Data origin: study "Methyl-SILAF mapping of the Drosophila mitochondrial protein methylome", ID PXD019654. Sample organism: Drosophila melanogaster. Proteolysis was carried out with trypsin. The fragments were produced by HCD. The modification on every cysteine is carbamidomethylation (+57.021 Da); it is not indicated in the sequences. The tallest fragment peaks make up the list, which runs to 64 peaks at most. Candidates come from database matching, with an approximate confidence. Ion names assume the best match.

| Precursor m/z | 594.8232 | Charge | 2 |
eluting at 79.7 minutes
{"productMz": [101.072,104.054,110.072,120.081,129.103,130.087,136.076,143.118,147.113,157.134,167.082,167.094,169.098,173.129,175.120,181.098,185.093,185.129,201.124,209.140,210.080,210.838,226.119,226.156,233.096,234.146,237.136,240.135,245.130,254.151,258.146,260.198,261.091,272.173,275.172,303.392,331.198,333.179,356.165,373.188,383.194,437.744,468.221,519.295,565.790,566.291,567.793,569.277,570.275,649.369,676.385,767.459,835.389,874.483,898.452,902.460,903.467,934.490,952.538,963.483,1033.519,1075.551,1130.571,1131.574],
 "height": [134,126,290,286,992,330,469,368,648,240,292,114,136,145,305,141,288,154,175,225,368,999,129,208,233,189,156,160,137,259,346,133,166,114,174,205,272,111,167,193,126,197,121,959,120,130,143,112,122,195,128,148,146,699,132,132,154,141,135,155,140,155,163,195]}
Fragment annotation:
m/z 101.07: imm. Q
m/z 120.08: imm. F
m/z 129.10: y(1)-18
m/z 130.09: y(1)-17
m/z 147.11: y(1)
m/z 173.13: a(2)
m/z 201.12: b(2)
m/z 260.20: y(2)
m/z 437.74: y(7)^2
m/z 649.37: y(5)
m/z 874.48: y(7)
m/z 1075.55: y(9)
Rank 1: LSNPQNQFLK
Certainty: high, 99%
Next best: none
PTMs: none | Precursor mass error: +1.7 ppm | Backbone bonds with an ion: 6 of 9 | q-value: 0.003 | Stretches of unproven order: P4-Q5, N6-F8